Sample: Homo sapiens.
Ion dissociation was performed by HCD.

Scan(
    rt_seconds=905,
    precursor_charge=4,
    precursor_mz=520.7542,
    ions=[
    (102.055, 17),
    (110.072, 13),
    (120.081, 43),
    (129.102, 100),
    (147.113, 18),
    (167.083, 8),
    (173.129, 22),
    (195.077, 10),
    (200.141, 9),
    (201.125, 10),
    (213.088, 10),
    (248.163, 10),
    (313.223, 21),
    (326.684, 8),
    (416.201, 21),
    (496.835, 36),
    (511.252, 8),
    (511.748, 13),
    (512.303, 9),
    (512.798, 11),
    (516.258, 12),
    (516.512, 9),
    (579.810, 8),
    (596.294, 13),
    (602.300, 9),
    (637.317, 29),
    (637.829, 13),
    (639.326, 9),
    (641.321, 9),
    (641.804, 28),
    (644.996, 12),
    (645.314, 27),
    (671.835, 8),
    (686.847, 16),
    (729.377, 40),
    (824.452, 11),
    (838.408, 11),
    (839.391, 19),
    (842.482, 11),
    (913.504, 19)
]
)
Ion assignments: 102.055 immonium E, 110.072 immonium H, 120.081 immonium F, 129.102 y1-H2O, 147.113 y1, 516.258 prec-H2O 4+, 516.512 prec-NH3 4+, 579.810 y9 2+, 602.300 y15 3+, 637.317 y10 2+, 644.996 y16 3+, 645.314 b16 3+, 686.847 y11 2+, 838.408 y14 2+
Candidates, best first:
1. FKESESVDKVM(+15.99)DQKEHK	very likely
Molecular formula: C88H142N24O32S | Monoisotopic mass: 2078.9943 Da | Mass error: -3.2 ppm | Explained intensity: 46% | Species: Homo sapiens | Residues the ladder does not order: S4-S6, K9-H16